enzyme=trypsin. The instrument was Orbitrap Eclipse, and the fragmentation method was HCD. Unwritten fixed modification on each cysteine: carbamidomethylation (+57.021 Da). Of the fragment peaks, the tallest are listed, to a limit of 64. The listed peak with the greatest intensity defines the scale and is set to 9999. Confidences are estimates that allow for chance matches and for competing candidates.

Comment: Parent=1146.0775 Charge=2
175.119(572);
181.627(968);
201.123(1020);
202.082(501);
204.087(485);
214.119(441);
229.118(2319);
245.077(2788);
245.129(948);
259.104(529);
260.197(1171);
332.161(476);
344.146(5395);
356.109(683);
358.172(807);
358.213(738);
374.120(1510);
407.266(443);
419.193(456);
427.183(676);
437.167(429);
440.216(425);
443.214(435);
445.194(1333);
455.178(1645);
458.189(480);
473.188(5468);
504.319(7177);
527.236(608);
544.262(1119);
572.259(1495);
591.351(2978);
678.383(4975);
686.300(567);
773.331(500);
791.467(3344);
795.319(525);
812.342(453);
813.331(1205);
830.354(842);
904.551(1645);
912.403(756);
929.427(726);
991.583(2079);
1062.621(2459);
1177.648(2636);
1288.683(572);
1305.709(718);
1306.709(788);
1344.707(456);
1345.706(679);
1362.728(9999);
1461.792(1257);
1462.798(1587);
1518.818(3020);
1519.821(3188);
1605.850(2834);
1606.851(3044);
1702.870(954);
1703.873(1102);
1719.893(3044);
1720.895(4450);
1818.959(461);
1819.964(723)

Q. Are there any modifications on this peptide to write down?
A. Negative.

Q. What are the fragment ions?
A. 201.123: a2; 202.082: internal NS; 214.119: internal VN; 229.118: b2; 245.077: internal ED; 245.129: internal PF; 259.104: internal NSG; 260.197: y2; 332.161: internal SPF; 344.146: b3; 356.109: internal EDE-H2O; 358.172: internal VNSG; 358.213: internal PFI; 374.120: internal EDE; 407.266: y3; 419.193: internal SSPF; 445.194: a4; 455.178: b4-H2O; 458.189: internal DEVN; 473.188: b4; 504.319: y4; 544.262: a5; 572.259: b5; 591.351: y5; 678.383: y6; 686.300: b6; 773.331: b7; 791.467: y7; 812.342: b8-H2O; 813.331: b8-NH3; 830.354: b8; 904.551: y8; 912.403: b9-NH3; 929.427: b9; 991.583: y9; 1062.621: y10; 1177.648: y11; 1288.683: y12-NH3; 1305.709: y12; 1306.709: y12 iso1; 1344.707: y13-H2O; 1345.706: y13-NH3; 1362.728: y13; 1461.792: y14; 1462.798: y14 iso1; 1518.818: y15; 1519.821: y15 iso1; 1605.850: y16; 1606.851: y16 iso1; 1702.870: y17-NH3; 1703.873: y17-NH3 iso1; 1719.893: y17; 1720.895: y17 iso1; 1818.959: y18; 1819.964: y18 iso1

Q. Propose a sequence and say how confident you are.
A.
- VEDEVNSGVGQDASLLSSPFIK	0.99

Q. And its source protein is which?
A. SLC35A4 upstream open reading frame protein (LOC113830746, A0A9J7FHC2), residues 49 to 70 (not unique: other genes encoding it, 1).

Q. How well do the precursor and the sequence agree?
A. The calculated m/z equals 1146.0737; accordingly, the error equals +3.3 ppm.

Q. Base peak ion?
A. What appears at m/z 1362.728 is y13, namely the last 13 residues (GQDASLLSSPFIK), charge 1+.

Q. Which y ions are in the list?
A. y2, y3, y4, y5, y6, y7, y8, y9, y10, y11, y12, y13, y14, y15, y16, y17 and y18.